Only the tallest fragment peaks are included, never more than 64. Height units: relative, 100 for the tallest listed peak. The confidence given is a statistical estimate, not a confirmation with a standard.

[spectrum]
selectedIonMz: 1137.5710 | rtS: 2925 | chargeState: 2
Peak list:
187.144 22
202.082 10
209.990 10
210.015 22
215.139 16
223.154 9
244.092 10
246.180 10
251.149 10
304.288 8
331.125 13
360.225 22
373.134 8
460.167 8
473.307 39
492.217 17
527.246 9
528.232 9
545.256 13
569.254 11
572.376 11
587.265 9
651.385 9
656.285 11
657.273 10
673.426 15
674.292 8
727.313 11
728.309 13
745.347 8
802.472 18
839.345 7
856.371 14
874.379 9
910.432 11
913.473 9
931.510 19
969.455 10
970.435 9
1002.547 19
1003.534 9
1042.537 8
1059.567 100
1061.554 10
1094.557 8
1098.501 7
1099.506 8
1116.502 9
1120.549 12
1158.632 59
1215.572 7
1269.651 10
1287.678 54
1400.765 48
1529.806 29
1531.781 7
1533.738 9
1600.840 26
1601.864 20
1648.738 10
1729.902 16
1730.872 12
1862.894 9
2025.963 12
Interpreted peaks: y(2) +VK (246.180) | y(3) +N (360.225) | y(4) +L (473.307) | y(5) +V (572.376) | y(6) +T (673.426) | y(7) +E (802.472) | y(8) +E (931.510) | y(9) +A (1002.547) | y(10) +G (1059.567) | y(11) +V (1158.632) | y(12) +E (1287.678) | y(13) +L (1400.765) | y(14) +E (1529.806) | y(15) +A (1600.840) | y(16) +E (1729.902) | b(2) +TL (215.139) | b(5) +SNE (545.256) | b(6) +E (674.292) | b(8) +AE (874.379) | b(10) +LE (1116.502) | b(11) +V (1215.572) | y(10)-NH3 (1042.537) | b(5)-H2O (527.246) | b(5)-NH3 (528.232) | b(6)-H2O (656.285) | b(6)-NH3 (657.273) | b(7)-NH3 (728.309) | b(8)-H2O (856.371) | b(9)-H2O (969.455) | b(9)-NH3 (970.435) | b(10)-H2O (1098.501) | a(2) (187.144) | int SN (202.082) | int NE (244.092) | int SNE (331.125) | int NEE (373.134) | int SNEE (460.167) | b(10)-H2O isotope (1099.506)
What it could be:
- TLSNEEAELEVGAEETVLNVK, firm
Modified residues: none
Precursor error: -0.0 ppm
Bond coverage: 16 of 20
Organism: Toxoplasma gondii
Stretches of unproven order: T1-L2, S3-E5, V20-K21

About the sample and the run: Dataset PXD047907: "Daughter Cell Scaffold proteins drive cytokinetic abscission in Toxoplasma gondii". Species of origin: Toxoplasma gondii GT1. The sample: material: tachyzoites. The protease here was trypsin. Which instrument? Q Exactive.